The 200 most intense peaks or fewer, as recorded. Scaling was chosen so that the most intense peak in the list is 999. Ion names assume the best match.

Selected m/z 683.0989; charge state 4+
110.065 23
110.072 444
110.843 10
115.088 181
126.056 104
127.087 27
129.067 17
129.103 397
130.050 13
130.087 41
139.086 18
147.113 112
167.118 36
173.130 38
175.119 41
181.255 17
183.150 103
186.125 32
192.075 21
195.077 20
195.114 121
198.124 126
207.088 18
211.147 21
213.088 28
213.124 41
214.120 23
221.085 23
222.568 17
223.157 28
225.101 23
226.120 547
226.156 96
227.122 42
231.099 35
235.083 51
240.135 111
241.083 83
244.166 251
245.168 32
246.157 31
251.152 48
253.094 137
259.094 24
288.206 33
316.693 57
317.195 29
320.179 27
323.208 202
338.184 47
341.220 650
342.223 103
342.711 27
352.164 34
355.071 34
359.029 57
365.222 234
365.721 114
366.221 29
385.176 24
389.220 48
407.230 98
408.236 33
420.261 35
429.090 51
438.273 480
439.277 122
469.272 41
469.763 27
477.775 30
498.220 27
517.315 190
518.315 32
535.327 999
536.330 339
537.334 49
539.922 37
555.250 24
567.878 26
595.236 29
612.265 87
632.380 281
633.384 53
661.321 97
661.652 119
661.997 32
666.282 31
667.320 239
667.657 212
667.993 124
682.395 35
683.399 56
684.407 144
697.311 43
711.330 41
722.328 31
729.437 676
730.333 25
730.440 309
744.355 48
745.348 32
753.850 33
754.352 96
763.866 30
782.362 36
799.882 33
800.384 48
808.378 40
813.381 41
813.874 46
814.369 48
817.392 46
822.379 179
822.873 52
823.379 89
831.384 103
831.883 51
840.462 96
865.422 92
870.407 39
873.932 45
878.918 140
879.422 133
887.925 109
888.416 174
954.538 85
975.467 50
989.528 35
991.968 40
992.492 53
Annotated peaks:
  147.113 y1 +K
  244.166 y2 +P
  341.220 y3 +P
  438.273 y4 +P
  535.327 y5 +P
  632.380 y6 +P
  316.693 y6++
  729.437 y7 +P
  365.222 y7++
  954.538 y9 +PQ
  477.775 y9++
  259.094 b2 +EE
  800.384 b7
  831.384 b15++
  887.925 b16++ +L
  667.320 b18+++ +PQ
  129.103 y1-H2O
  130.087 y1-NH3
  226.156 y2-H2O
  323.208 y3-H2O
  420.261 y4-H2O
  840.462 y8-NH3
  241.083 b2-H2O
  498.220 b4-H2O
  612.265 b5-H2O
  711.330 b6-H2O
  697.311 b13-H2O++
  753.850 b14-H2O++
  822.379 b15-H2O++
  878.918 b16-H2O++
  991.968 b18-NH3++
  231.099 a2
  167.118 internal PP-CO
  183.150 internal LP-CO
  186.125 internal NV-CO
  195.114 internal PP
  198.124 internal PQ-CO
  207.088 internal HS-H2O
  211.147 internal LP
  214.120 internal NV
  223.157 internal LH-CO
  225.101 internal HS
  226.120 internal PQ
  251.152 internal LH
  338.184 internal HSL
  389.220 internal PPPP
  110.072 imm H
  227.122 internal PQ M+1
  245.168 y2 M+1
  317.195 y6++ M+1
  342.223 y3 M+1
  365.721 y7++ M+1
  366.221 y7++ M+2
  439.277 y4 M+1
  536.330 y5 M+1
  537.334 y5 M+2
  633.384 y6 M+1
  667.657 b18+++ M+1
  667.993 b18+++ M+2
  730.440 y7 M+1
  754.352 b14-H2O++ M+1
  822.873 b15-H2O++ M+1
  823.379 b15-H2O++ M+2
  831.883 b15++ M+1
  879.422 b16-H2O++ M+1
Candidate sequences: {"EEEKNVASDANHSLHLPQPPPPPPK with an M+1 precursor": 0.65, "EEEKNVASDAN[Deamidated]HSLHLPQPPPPPPK": 0.20}
Protein match: Zinc finger and BTB domain-containing protein 39 (ZBTB39, O15060); Position in protein: 184-208; Taxon: Homo sapiens; Neutral mass: 2728.366 Da (M+1 peak)

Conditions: The origin of the sample is Homo sapiens. Digested with trypsin. Ion dissociation was performed by HCD.